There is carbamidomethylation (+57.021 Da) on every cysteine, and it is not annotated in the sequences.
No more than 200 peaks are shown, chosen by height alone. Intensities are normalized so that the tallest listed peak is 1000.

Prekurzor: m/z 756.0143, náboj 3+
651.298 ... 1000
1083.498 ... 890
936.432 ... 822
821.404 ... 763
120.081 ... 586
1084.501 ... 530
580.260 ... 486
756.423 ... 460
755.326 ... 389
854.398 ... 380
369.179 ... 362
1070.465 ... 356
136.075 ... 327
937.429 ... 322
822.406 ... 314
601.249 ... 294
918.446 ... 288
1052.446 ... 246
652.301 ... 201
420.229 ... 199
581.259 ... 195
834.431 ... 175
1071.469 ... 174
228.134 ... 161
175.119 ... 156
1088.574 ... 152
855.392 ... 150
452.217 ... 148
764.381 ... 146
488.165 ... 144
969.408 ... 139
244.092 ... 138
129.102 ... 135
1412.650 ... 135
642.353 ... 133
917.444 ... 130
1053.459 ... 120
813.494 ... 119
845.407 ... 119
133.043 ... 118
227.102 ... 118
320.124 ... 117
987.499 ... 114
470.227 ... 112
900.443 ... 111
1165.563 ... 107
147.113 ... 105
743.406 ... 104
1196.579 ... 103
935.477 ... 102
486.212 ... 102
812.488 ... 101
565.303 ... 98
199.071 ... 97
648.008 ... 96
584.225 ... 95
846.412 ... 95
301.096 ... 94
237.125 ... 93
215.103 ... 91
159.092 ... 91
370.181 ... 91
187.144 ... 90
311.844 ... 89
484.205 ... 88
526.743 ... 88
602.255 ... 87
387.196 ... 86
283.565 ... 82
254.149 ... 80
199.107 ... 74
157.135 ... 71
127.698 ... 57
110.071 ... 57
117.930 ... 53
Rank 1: INEEDPGVDTLFDGIACCLK
Estimated confidence: almost certain
Close rivals: -
Error: -3.6 ppm
Matched intensity: 66%
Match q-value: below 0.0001
Annotation:
120.081: imm(F)
129.102: y1-H2O
133.043: imm(C(cam))
147.113: y1
215.103: int VD
228.134: b2
244.092: int NE
254.149: int PGV
320.124: int FDG
369.179: int DPGV
370.181: int DPGV isotope
420.229: y3
470.227: int PGVDT
488.165: int NEED
580.260: y4
581.259: y4 isotope
584.225: b5-NH3
601.249: b5
602.255: b5 isotope
651.298: y5
652.301: y5 isotope
764.381: y6
821.404: y7
822.406: y7 isotope
854.398: b8
936.432: y8
937.429: y8 isotope
969.408: b9
1052.446: b10-H2O
1070.465: b10
1071.469: b10 isotope
1083.498: y9
1084.501: y9 isotope
1196.579: y10
1412.650: y12

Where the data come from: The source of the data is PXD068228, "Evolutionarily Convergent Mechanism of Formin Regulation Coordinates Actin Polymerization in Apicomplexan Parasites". The sample comes from Toxoplasma gondii ME49. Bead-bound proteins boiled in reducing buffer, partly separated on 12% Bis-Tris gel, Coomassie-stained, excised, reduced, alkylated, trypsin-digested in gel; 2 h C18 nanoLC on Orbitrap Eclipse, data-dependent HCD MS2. Sample conditions: strain: ME49; extract: in-gel tryptic digest. Enzyme: trypsin. What were the spectra measured on? Orbitrap Eclipse.